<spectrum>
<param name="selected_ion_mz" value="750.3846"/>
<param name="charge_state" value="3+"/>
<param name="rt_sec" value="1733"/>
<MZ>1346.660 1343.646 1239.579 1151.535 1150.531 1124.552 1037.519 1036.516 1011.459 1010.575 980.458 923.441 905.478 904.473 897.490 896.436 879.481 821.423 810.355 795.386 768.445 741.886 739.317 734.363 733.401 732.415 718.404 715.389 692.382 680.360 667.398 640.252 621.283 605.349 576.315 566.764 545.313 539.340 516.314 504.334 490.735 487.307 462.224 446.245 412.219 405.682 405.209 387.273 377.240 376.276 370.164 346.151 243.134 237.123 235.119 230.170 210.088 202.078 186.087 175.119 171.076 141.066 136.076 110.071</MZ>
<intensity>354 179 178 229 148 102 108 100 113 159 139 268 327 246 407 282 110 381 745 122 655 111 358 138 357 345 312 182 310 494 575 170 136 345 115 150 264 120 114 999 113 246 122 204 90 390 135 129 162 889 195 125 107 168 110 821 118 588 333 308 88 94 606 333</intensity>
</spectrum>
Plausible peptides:
1) HSTPC[Carbamidomethyl]GVAIGTSALETYQK[TMT6plex] (0.99)
PTMs: carbamidomethylation on C5 and a TMT 6/10/11-plex tag on K19; Formula: C94[13C]4H158N25[15N]O32S; Theoretical neutral mass: 2248.1361 Da; Bonds covered: 11 of 18; Observed mass: 2248.132 Da
What each peak is:
m/z 110.071: Imm-H
m/z 136.076: Imm-Y
m/z 230.170: intact tag
m/z 243.134: int. LE
m/z 370.164: b7²⁺
m/z 376.276: y1
m/z 405.682: b8²⁺
m/z 462.224: b9²⁺
m/z 487.307: y2-NH3
m/z 490.735: b10²⁺
m/z 504.334: y2
m/z 576.315: y8-NH3²⁺
m/z 640.252: b6
m/z 667.398: y3
m/z 739.317: b7
m/z 768.445: y4
m/z 810.355: b8
m/z 879.481: y5-H2O
m/z 897.490: y5
m/z 923.441: b9
m/z 980.458: b10
m/z 1010.575: y6
m/z 1150.531: b12-H2O
m/z 1239.579: b13

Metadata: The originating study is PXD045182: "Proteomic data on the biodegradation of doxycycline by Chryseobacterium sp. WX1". Derived from Chryseobacterium sp. P567. Sample conditions: strain: WX1; material: cells; time: 24 h; medium: doxycycline degradation medium. The proteins were cleaved with trypsin. The peptide ions were fragmented by HCD; the mass spectrometer was Orbitrap Exploris 480.